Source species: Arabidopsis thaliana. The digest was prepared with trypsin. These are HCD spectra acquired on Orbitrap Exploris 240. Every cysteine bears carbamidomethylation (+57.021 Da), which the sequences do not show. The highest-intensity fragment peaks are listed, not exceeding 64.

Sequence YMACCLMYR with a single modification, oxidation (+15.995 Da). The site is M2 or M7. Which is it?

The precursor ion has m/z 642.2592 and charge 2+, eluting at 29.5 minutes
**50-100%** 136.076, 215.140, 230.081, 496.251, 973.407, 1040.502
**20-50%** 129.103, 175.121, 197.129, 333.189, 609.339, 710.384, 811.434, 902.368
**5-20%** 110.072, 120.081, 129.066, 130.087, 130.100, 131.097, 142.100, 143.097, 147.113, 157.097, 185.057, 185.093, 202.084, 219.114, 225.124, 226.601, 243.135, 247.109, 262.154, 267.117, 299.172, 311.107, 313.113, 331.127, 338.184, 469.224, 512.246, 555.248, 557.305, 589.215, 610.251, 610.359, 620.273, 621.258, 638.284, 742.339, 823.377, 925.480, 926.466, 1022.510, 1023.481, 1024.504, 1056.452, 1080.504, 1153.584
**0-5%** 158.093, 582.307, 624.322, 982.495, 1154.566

Site: M2. Peptide: YM(ox)ACCLMYR. M2 fits b2 at 311.107, y6 at 902.368 and y7 at 973.407; the alternative, M7, fails to.

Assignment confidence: near certain, 99%
Ion assignments: 973.407 y7, 136.076 imm. Y, 175.121 y1, 902.368 y6, 247.109 b2-CH4SO, 311.107 b2, 742.339 y5, 469.224 y3, 1056.452 y8-CH4SO, 338.184 y2, 582.307 y4, 158.093 y1-NH3
Further peaks fit a co-eluting peptide: ELDNTTLYASR, charge 2, m/z 641.82; its peaks: 243.135 b2, 262.154 y2, 333.189 y3, 496.251 y4, 609.339 y5, 710.384 y6, 811.434 y7, 925.480 y8, 1040.502 y9, 1153.584 y10